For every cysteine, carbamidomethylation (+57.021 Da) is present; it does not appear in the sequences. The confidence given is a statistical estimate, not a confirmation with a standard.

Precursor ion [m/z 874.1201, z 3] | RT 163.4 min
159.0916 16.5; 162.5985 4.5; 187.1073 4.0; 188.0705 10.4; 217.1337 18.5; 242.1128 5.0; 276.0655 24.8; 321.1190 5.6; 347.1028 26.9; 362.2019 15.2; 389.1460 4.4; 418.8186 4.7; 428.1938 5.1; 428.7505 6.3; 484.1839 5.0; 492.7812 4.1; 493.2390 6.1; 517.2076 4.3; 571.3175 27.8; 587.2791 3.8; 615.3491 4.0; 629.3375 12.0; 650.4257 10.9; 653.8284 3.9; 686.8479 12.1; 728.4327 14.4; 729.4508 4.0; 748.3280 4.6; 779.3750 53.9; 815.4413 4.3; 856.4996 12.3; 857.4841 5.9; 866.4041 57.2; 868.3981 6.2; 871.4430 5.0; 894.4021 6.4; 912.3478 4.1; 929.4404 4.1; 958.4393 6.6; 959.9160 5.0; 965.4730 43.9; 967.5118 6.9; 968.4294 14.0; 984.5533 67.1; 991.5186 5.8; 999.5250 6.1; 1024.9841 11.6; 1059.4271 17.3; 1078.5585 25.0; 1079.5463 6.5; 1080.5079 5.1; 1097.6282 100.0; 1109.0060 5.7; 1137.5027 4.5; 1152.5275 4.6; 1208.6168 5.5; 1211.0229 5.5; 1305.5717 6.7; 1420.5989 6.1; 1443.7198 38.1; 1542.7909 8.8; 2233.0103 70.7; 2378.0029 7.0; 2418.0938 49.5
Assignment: IPIQYIQQICDAVLVSGQTMSQK (prob. 98%)
Modifications: only the fixed ones
Monoisotopic mass: 2619.3400 Da
Explained intensity: 54%
Cleavages seen: 12 of 22
Precursor neutral mass: 2619.338 Da
Peak annotations:
187.1073,internal VS
276.0655,internal CD
347.1028,internal CDA
362.2019,y3
389.1460,internal ICD
493.2390,y4
517.2076,internal QICD
615.3491,b5
728.4327,b6
779.3750,y7
856.4996,b7
866.4041,y8
965.4730,y9
967.5118,b8-NH3
984.5533,b8
1078.5585,y10
1097.6282,b9
1443.7198,b12
1542.7909,b13

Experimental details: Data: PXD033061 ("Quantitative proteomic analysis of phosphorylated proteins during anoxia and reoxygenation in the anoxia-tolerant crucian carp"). The biological source of the sample is Carassius carassius. Recorded for this sample: material: brain; extract: phosphopeptides (TiO2 enrichment). Enzyme used for proteolysis: trypsin. Note that the instrument was Q Exactive.